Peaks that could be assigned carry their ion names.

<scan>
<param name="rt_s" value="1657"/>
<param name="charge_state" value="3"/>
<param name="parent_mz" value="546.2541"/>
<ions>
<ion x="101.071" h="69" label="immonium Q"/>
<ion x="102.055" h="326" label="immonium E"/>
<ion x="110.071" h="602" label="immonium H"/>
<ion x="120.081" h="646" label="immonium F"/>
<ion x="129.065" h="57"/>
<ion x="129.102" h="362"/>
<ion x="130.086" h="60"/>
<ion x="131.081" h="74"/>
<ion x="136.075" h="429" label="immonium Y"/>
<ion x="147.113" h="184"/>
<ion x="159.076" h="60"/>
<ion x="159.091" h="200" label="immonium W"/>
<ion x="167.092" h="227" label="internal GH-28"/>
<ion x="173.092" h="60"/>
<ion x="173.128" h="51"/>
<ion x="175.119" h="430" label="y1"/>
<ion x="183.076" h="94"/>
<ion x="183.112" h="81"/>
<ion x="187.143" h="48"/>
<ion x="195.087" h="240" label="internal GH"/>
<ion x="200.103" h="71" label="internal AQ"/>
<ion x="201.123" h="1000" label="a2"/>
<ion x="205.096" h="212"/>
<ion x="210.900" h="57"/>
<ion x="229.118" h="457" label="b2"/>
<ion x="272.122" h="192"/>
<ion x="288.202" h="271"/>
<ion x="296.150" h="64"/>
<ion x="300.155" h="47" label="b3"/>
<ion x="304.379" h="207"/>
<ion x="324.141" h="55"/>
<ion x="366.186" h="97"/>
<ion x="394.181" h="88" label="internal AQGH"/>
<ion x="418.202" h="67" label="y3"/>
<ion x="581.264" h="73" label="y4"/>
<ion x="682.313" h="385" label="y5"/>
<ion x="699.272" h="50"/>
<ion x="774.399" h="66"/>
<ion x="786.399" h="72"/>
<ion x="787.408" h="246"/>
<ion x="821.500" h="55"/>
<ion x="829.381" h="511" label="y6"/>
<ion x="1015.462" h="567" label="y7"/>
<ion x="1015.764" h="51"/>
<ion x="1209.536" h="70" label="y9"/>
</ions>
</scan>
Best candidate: VEAQGHWFTYNER
P(correct): 99%
PTMs: none
Elemental formula: C74H101N21O22
Calculated monoisotopic mass: 1635.7430 Da
Error: -1.5 ppm
Matched intensity: 70%
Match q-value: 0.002
Source protein: Proteasome alpha-type subunits domain-containing protein (PCOR1329_LOCUS19289, A0ABN9RCJ1)

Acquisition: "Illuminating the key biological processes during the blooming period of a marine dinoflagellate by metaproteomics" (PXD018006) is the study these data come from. This one is from Prorocentrum donghaiense. Sample details: material: cells (field phytoplankton); setting: coastal sea, dinoflagellate bloom area; extract: tryptic peptides, high-pH reversed-phase fraction. Proteins were subjected to digestion with trypsin. The mass spectrometer used was Q Exactive HF, with HCD as the fragmentation method.